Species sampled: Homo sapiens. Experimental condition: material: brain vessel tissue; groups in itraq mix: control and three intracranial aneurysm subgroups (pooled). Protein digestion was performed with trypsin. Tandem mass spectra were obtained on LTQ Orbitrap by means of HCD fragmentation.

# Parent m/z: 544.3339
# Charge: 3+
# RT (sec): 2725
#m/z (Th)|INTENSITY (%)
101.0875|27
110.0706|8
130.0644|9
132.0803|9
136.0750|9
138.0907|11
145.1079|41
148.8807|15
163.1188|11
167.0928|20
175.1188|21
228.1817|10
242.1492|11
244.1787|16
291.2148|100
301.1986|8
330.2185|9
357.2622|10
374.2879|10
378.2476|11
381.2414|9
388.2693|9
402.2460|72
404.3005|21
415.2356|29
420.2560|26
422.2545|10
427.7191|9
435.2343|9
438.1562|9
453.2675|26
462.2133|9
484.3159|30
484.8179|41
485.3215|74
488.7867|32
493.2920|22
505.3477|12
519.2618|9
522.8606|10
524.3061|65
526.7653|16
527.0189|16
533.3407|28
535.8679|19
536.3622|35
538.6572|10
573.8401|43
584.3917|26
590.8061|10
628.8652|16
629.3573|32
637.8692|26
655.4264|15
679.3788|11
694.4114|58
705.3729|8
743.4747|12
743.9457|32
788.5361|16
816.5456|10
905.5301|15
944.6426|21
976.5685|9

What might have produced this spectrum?
(itraq4)-VIQVAAGSSNLK(itraq4)R
Match confidence: near certain

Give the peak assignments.
- y1+, 175.1188
- y5++, 381.2414
- y7+, 905.5301
- y7++, 453.2675
- y8+, 976.5685
- y8++, 488.7867
- y9++, 524.3061
- y10++, 573.8401
- y11++, 637.8692
- y12++, 694.4114
- b1+, 244.1787
- b2+, 357.2622
- b3+, 485.3215
- b4+, 584.3917
- b5+, 655.4264
- y11-H2O++, 628.8652
- y11-NH3++, 629.3573
- p-NH3+++, 538.6572
- internal VAA, 242.1492
- cleaved tag, 145.1079

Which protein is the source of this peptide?
Aldehyde dehydrogenase, mitochondrial (ALDH2, P05091), residues 269 to 281.

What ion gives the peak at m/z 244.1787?
The peak at m/z 244.1787 is b1+: the first residue (V), charge 1+.

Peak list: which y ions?
y1, y5, y7, y8, y9, y10, y11 and y12.

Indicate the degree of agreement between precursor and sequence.
Referenced to the computed m/z of 544.3329, the error is +1.8 ppm.